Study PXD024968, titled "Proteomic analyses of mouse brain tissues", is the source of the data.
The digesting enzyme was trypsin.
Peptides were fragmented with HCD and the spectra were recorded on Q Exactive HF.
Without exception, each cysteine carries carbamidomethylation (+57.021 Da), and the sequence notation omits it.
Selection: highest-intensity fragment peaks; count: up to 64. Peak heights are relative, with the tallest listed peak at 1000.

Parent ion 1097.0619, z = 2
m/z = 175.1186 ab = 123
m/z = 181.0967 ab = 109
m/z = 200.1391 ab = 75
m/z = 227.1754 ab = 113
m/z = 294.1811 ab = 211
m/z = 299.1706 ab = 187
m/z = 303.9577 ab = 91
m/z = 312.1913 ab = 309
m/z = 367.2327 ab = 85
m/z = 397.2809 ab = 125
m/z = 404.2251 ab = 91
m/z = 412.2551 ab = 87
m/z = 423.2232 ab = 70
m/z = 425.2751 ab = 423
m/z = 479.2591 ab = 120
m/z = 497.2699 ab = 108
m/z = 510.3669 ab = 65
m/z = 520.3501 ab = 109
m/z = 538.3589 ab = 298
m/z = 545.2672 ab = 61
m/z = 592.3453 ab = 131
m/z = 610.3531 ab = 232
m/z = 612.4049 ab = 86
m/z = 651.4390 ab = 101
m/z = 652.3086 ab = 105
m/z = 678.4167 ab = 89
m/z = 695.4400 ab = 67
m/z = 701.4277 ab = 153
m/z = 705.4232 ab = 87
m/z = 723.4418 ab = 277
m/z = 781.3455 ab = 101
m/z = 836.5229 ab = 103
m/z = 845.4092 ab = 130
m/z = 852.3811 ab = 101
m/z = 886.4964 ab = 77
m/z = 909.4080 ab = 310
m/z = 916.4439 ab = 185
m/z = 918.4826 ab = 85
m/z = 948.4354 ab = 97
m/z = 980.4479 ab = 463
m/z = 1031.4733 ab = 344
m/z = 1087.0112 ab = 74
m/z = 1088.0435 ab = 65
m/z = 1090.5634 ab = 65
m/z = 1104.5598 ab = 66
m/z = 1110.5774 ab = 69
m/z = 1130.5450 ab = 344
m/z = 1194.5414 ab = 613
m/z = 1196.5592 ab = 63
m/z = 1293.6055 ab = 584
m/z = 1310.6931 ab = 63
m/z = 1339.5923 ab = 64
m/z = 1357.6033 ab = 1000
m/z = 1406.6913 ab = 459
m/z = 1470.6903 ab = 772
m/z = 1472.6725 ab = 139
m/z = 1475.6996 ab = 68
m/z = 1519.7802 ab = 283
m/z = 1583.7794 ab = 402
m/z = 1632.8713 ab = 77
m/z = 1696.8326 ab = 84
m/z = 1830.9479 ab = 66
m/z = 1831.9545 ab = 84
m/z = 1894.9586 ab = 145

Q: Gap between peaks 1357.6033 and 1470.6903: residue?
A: Taking the difference yields 113.0870, in agreement with leucine or isoleucine (L/I), residue mass 113.0841.

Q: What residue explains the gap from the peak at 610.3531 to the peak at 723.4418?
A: A gap of 113.0887 fits leucine or isoleucine (L/I), residue mass 113.0841.

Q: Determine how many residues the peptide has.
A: The peptide has 20 residues.

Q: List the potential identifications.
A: IGQPTLLLYVDAGAETM[Oxidation]TQR - very high

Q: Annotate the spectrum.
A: y1 175.1186, y3 404.2251, y5 652.3086, y6 781.3455, y7 852.3811, y8 909.4080, y9 980.4479, y11 1194.5414, y12 1357.6033, y13 1470.6903, y14 1583.7794, y17 1894.9586, b3 299.1706, b5 497.2699, b6 610.3531, b7 723.4418, b8 836.5229, y8-CH4SO 845.4092, y9-CH4SO 916.4439, y10-CH4SO 1031.4733, y11-CH4SO 1130.5450, y12-CH4SO 1293.6055, y12-H2O 1339.5923, y13-CH4SO 1406.6913, y14-CH4SO 1519.7802, y17-CH4SO 1830.9479, b5-H2O 479.2591, b6-H2O 592.3453, b7-H2O 705.4232, a7 695.4400, precursor-H2O++ 1088.0435, internal LL 227.1754, internal PTL-H2O 294.1811, internal PTL 312.1913, internal PTLL 425.2751, internal PTLLL 538.3589, y17-CH4SO 13C 1831.9545